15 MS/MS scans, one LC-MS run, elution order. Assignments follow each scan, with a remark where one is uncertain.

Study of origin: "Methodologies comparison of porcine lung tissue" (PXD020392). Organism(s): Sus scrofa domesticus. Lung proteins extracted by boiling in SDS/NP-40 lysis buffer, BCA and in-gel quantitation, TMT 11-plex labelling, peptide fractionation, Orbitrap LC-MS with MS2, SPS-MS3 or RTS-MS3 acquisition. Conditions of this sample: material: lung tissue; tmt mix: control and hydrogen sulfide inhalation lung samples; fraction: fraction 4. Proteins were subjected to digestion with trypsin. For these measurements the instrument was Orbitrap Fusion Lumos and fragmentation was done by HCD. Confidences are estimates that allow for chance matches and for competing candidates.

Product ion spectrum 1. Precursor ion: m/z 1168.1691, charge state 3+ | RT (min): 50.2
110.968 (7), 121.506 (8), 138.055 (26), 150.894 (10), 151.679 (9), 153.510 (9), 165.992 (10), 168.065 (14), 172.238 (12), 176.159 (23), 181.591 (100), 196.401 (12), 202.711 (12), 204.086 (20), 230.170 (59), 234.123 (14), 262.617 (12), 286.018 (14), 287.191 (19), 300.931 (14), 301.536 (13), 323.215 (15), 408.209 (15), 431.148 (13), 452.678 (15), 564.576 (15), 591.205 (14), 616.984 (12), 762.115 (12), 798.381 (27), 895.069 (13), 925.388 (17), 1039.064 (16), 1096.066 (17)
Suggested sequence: not identified
Observed mass: 3501.485 Da

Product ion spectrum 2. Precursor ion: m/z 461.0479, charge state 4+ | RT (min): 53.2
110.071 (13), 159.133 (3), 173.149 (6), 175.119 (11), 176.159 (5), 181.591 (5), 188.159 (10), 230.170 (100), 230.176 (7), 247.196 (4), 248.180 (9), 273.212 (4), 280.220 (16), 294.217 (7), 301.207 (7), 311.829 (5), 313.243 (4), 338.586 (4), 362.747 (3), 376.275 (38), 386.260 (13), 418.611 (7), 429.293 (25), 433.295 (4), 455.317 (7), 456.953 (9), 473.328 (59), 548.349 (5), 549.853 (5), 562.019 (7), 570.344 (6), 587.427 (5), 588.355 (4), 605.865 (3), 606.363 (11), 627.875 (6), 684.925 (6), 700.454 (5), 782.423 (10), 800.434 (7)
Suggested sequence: (+229.16)-K(+229.16)PK(+229.16)PDDPK(+229.16)
Certainty: probable, 85%
Not ruled out: none found
Theoretical neutral mass: 1840.1594 Da; Share of listed intensity explained: 58%; Observed mass: 1840.162 Da
Peak annotations: whole tag = 230.170, b1++ = 294.217, y1 = 376.275, b5+++ = 418.611, y2-H2O = 455.317, b6+++ = 456.953, y2 = 473.328, y3-H2O = 570.344, b1 = 587.427, y3 = 588.355, y7++ = 627.875, b6++ = 684.925, y5-H2O = 782.423, y5 = 800.434

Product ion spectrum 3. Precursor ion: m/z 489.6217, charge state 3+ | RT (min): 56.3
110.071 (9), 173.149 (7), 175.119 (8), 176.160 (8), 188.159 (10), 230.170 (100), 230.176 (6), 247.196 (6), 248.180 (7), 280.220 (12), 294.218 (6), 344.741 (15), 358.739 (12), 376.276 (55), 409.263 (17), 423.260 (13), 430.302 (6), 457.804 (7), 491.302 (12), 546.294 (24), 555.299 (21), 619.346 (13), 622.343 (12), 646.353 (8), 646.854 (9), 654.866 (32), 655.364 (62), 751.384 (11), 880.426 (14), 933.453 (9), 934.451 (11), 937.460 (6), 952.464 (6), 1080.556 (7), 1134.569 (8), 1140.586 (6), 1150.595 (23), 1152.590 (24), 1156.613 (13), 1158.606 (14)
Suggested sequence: no reliable match
Observed mass: 1465.843 Da

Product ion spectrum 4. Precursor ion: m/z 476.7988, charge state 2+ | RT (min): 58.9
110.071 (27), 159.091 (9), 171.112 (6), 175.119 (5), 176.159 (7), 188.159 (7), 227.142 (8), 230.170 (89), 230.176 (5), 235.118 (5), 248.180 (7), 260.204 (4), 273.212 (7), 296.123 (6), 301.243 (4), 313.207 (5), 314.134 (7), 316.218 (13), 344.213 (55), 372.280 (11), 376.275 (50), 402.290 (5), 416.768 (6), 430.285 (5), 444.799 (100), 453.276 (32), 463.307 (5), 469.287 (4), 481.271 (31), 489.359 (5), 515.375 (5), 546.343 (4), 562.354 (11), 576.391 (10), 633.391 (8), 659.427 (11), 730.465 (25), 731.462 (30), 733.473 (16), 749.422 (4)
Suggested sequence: none found
Observed mass: 951.583 Da

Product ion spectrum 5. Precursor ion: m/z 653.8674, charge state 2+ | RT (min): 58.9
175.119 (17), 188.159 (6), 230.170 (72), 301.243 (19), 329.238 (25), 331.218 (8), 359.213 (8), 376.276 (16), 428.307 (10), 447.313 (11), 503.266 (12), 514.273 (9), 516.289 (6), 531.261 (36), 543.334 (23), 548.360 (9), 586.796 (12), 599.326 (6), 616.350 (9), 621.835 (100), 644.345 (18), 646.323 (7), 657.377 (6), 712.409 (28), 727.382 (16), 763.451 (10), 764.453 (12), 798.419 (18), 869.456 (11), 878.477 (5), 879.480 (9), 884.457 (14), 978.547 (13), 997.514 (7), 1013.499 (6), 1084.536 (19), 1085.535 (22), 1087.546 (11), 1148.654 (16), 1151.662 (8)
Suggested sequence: (+229.16)-GASDEEIK(+229.16)
Certainty: outside chance, 35%
Not ruled out: (+229.16)-TQGPRAFGSR at M+1 (outside chance, 5%)
Observed mass: 1305.720 Da
Peak annotations under the best match: whole tag = 230.170, y1 = 376.276
Another precursor seems to contribute: (+229.16)-VVDNTTAK(+229.16), 2+, precursor 653.39. Ions: b2 = 428.307, y2 = 447.313, b3 = 543.334, y3 = 548.360, b4 = 657.377, y5 = 763.451, y6 = 878.477

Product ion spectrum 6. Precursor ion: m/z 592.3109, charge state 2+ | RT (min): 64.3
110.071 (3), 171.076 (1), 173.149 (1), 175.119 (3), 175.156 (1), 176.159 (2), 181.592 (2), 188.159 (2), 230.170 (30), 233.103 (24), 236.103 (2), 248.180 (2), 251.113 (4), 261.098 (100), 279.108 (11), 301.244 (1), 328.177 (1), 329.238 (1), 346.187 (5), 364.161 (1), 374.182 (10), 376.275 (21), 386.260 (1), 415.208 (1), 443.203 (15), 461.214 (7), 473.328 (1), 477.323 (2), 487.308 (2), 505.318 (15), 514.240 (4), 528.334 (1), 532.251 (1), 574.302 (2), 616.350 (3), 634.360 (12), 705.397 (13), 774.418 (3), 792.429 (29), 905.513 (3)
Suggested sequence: unassigned
Observed mass: 1182.607 Da

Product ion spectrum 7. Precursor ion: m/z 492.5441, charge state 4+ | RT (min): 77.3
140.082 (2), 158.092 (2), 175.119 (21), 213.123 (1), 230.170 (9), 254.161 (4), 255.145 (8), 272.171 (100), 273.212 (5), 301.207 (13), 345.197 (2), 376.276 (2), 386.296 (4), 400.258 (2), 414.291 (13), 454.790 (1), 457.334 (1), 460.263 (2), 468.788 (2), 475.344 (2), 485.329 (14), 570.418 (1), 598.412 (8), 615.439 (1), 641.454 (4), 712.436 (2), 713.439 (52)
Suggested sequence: (+229.16)-DPK(+229.16)HLNDDVVK(+229.16)
Certainty: probable, 90%
Not ruled out: none found
Theoretical neutral mass: 1966.1456 Da; Share of listed intensity explained: 7%; Observed mass: 1966.147 Da
Peak annotations: whole tag = 230.170, b1 = 345.197, y1 = 376.276, b3++ = 400.258, y2-H2O = 457.334, b4++ = 468.788, y2 = 475.344

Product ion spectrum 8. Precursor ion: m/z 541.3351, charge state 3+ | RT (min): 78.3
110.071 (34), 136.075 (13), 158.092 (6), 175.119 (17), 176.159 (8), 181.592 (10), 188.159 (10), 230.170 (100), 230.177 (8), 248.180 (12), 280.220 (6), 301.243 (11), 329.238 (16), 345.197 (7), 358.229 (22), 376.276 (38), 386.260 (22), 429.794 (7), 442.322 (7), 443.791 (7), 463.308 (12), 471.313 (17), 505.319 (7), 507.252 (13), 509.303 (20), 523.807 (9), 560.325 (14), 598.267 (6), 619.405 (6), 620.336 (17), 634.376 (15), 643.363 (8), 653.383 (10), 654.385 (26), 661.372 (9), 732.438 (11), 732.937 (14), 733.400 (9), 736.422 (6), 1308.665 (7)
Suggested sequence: (+229.16)-K(+229.16)LGEC(+57.02)ISK(+229.16)
Certainty: favoured, 80%
Not ruled out: none found
Observed mass: 1620.983 Da
Peak annotations: whole tag = 230.170, y1 = 376.276, b4++ = 443.791, y2 = 463.308, b5++ = 523.807, y4 = 736.422

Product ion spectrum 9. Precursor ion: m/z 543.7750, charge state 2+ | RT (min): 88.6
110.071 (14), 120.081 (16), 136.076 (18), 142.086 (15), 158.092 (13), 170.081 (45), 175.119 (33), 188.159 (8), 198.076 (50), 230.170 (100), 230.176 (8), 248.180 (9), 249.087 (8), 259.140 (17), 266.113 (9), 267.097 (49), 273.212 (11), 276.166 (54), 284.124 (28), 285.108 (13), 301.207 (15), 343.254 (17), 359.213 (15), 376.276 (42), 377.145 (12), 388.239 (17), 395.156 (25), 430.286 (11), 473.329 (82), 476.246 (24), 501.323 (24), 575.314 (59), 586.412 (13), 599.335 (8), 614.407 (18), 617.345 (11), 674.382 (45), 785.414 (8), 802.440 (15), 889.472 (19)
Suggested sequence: no peptide assigned
Observed mass: 1085.535 Da

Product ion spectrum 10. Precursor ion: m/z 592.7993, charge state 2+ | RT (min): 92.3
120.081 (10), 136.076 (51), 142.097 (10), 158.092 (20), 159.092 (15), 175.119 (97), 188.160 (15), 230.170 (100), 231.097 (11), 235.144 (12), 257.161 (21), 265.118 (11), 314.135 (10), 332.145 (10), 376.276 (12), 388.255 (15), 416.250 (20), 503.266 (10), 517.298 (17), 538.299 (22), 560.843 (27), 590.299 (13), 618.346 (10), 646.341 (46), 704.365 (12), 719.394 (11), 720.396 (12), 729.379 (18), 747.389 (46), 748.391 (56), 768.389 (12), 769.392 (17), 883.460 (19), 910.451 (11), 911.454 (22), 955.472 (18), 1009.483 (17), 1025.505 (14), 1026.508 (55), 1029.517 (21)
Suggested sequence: (+229.16)-SGESWFSR
Certainty: uncertain, 60%
Not ruled out: none found
Observed mass: 1183.584 Da
Peak annotations: imm(F) = 120.081, y1-NH3 = 158.092, imm(W) = 159.092, y1 = 175.119, whole tag = 230.170, b3 = 503.266, b4 = 590.299
Another precursor seems to contribute: (+229.16)-WTETYVR, 2+, precursor 592.32. Ions: b2 = 517.298, y4 = 538.299, b3 = 646.341, b4 = 747.389, y6 = 768.389, b5 = 910.451

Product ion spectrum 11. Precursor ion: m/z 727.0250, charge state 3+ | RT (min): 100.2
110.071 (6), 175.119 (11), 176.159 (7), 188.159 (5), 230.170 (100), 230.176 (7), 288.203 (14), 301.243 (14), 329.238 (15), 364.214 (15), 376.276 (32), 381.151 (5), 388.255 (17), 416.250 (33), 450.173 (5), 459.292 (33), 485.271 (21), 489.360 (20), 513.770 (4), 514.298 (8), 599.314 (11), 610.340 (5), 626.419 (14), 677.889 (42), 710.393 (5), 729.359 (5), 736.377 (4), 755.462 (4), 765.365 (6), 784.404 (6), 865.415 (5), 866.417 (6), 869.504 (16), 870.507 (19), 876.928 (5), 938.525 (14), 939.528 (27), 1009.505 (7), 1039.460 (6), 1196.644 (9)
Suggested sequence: not identified
Observed mass: 2178.053 Da

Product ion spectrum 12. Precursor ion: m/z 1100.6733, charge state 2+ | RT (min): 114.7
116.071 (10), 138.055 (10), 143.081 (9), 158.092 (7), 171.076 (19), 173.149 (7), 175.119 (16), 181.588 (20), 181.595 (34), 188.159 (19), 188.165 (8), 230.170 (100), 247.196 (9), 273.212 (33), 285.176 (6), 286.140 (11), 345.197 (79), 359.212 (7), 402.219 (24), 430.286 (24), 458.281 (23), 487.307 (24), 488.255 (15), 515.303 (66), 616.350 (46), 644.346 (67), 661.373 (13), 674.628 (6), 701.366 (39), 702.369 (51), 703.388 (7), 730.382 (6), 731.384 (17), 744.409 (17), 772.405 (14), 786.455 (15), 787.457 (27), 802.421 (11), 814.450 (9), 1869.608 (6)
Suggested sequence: no peptide assigned
Observed mass: 2199.332 Da

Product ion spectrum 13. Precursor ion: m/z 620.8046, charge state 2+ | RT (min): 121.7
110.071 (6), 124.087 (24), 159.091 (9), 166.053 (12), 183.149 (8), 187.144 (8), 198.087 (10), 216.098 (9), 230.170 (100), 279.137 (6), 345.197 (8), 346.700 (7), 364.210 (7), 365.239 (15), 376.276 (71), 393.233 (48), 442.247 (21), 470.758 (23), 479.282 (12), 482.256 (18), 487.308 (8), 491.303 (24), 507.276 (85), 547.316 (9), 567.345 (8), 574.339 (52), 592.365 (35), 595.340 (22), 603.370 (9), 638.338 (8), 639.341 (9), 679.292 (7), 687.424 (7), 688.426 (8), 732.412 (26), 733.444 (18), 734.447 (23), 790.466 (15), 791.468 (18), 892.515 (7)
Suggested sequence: unidentified
Observed mass: 1239.595 Da

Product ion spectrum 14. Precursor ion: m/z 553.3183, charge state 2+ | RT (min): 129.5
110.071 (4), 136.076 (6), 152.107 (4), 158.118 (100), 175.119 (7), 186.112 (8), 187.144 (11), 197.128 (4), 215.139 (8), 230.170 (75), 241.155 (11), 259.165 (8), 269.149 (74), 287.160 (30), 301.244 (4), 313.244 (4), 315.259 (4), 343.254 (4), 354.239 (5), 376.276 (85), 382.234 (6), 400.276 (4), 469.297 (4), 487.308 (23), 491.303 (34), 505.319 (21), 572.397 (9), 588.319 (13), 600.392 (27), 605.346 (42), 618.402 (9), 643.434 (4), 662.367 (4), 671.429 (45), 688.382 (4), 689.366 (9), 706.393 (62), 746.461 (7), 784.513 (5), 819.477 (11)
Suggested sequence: unknown
Observed mass: 1104.622 Da

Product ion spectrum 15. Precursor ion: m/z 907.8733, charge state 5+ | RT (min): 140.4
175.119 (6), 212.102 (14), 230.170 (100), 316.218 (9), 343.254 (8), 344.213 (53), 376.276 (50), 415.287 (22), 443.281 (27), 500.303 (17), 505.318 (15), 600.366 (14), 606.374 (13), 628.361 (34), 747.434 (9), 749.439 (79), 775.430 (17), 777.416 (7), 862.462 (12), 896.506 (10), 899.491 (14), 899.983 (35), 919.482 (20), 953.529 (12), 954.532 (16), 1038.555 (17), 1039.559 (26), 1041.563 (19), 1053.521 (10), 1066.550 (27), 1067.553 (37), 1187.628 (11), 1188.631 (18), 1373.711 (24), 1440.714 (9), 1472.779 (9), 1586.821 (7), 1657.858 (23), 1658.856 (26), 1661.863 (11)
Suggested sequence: (+229.16)-LK(+229.16)PGEIDPNPETK(+229.16)PARPDPIDMDEDELEMLSEAR
Certainty: uncertain, 60%
Not ruled out: none found
Observed mass: 4534.330 Da
Peak annotations: y1 = 175.119, whole tag = 230.170, b1 = 343.254, b7++ = 606.374
Another precursor seems to contribute: (+229.16)-NVGQFSGFPFEK(+229.16), 2+, precursor 908.00. Ions: y1 = 376.276, b2 = 443.281, b3 = 500.303, y2 = 505.318, b4 = 628.361, y4 = 749.439, b5 = 775.430, b6 = 862.462, y5 = 896.506, b7 = 919.482, y6 = 953.529, b8 = 1066.550, y8 = 1187.628